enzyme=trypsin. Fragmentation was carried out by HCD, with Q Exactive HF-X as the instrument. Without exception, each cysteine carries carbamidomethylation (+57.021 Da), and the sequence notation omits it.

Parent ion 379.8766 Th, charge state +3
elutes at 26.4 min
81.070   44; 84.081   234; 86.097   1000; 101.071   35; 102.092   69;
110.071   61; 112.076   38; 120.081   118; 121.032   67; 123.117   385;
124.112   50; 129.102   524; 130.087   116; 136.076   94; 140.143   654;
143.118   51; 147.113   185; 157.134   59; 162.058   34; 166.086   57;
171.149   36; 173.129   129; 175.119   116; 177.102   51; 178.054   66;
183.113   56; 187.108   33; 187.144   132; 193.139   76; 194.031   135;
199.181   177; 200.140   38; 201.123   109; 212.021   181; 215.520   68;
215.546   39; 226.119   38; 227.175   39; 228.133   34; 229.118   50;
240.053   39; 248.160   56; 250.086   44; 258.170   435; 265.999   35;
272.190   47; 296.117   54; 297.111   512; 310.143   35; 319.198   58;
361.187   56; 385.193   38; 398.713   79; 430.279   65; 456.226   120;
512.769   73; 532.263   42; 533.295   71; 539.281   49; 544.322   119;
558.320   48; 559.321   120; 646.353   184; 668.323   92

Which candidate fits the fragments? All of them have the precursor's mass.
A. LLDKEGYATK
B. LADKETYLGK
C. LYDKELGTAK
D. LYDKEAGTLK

The answer is A. Ion types: b and y; matched: 9 for A, 2 for B, 3 for C and 2 for D.

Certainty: 99%
Annotation:
147.11	y(1) +K
248.16	y(2) +T
319.20	y(3) +A
539.28	y(5) +GY
668.32	y(6) +E
398.71	y(7)(2+) +K
456.23	y(8)(2+) +D
512.77	y(9)(2+) +L
227.18	b(2) +LL
129.10	y(1)-H2O
130.09	y(1)-NH3
199.18	a(2)
84.08	immonium K-NH3
86.10	immonium L/I
136.08	immonium Y